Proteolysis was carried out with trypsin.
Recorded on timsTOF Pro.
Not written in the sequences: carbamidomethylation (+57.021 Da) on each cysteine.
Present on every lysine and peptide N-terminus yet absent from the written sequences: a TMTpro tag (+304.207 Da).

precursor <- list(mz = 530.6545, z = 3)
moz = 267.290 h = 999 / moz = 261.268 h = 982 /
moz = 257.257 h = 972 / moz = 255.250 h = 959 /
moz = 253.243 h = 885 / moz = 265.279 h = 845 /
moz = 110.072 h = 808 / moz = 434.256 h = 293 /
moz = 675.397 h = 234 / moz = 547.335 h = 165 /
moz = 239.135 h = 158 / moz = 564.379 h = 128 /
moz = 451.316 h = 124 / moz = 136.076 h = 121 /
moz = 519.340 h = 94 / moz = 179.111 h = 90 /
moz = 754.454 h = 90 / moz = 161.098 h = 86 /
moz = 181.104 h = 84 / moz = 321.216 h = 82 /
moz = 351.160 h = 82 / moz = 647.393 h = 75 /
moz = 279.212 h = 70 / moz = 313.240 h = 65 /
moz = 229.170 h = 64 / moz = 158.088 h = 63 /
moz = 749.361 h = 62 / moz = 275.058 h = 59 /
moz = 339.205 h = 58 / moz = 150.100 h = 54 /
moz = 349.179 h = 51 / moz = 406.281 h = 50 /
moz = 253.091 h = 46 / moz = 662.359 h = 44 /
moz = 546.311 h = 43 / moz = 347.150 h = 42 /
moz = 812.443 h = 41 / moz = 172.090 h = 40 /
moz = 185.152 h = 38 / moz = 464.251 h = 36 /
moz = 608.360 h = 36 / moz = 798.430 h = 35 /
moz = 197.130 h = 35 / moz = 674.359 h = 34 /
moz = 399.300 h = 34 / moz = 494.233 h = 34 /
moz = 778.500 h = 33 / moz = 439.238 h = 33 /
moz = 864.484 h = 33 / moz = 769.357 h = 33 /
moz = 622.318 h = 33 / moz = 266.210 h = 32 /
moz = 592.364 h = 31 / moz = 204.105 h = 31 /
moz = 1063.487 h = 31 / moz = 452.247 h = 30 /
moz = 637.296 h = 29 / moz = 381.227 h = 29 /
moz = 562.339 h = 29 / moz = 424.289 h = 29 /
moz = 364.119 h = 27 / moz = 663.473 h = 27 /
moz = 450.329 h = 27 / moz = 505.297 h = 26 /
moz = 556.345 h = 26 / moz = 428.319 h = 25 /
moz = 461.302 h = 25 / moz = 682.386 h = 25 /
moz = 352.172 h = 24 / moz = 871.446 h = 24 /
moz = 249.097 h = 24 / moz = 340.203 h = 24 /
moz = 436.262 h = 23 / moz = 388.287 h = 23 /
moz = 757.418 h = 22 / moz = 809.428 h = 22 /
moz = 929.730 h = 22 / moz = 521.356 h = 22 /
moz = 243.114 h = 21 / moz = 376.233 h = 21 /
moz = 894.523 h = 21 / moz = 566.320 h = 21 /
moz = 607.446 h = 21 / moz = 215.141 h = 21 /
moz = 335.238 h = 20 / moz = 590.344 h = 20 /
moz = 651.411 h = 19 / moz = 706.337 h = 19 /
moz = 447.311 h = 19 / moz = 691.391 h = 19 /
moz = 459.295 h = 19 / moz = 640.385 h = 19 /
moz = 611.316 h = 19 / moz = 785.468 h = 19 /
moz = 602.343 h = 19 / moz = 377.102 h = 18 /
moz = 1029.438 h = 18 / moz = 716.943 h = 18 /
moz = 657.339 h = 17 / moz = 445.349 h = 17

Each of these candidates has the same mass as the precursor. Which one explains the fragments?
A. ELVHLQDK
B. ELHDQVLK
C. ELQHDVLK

Answer: C (ELQHDVLK). b and y ion matches: 3 for A, 5 for B and 8 for C.

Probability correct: 95%
Fragment ions:
y1	451.316
y3	663.473
y4	778.500
b1	434.256
b2	547.335
b3	675.397
b4	812.443
b5(2+)	464.251
a2	519.340
a3	647.393
H immonium	110.072